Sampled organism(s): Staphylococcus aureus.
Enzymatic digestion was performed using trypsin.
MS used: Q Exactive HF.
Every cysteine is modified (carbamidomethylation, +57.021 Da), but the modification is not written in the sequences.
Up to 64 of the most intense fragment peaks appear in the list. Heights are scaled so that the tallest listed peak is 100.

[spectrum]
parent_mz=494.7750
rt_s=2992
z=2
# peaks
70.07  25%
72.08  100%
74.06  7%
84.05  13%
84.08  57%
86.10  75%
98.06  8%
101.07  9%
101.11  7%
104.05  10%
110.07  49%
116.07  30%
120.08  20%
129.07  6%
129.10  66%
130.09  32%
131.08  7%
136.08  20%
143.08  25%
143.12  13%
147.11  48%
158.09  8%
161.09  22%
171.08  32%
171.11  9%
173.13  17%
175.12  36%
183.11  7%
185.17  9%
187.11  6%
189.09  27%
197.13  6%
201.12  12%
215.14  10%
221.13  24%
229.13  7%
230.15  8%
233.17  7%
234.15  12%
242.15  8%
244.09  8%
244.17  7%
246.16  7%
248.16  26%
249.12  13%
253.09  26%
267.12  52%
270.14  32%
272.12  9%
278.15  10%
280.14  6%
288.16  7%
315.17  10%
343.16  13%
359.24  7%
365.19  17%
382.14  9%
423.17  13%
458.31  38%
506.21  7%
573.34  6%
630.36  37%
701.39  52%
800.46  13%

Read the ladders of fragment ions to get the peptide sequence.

Precursor: m/z 494.7750; charge: 2+; neutral mass: 987.535 Da.

From a start of water plus a proton (19.018), the y ions read from the C-terminal end:
y1 175.12: +156.10 = R
y2 246.16: +71.04 = A
y3 359.24: +113.08 = L/I
y4 458.31: +99.07 = V
y5 573.34: +115.03 = D
y6 630.36: +57.02 = G
y7 701.39: +71.03 = A
y8 800.46: +99.07 = V
Final y -> MH+: 188.08 = possibly S + T

In the b series, reading runs from the N-terminus and begins at a proton (1.007):
b2 189.09: +188.08 = possibly S + T
b3 288.16: +99.07 = V

Putting the steps together: (188.08 Da)VAGDVLAR. This is not a full sequence. Leu and Ile weigh the same, so both are written L.

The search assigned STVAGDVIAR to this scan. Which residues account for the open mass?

ST accounts for the 188.08 gap (calc. 188.080).
Its calculated mass is 987.535 Da, and the precursor gives 987.535.

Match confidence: very high, 99%
Peak assignments: immonium V at 72.08 | immonium T at 74.06 | immonium L/I at 86.10 | y1-NH3 at 158.09 | a2 at 161.09 | b2-H2O at 171.08 | y1 at 175.12 | b2 at 189.09 | y2-NH3 at 229.13 | internal AGD at 244.09 | y2 at 246.16 | b3-H2O at 270.14 | internal GDV at 272.12 | b3 at 288.16 | internal VAGD at 343.16 | y3 at 359.24 | y4 at 458.31 | y5 at 573.34 | y6 at 630.36 | y7 at 701.39 | y8 at 800.46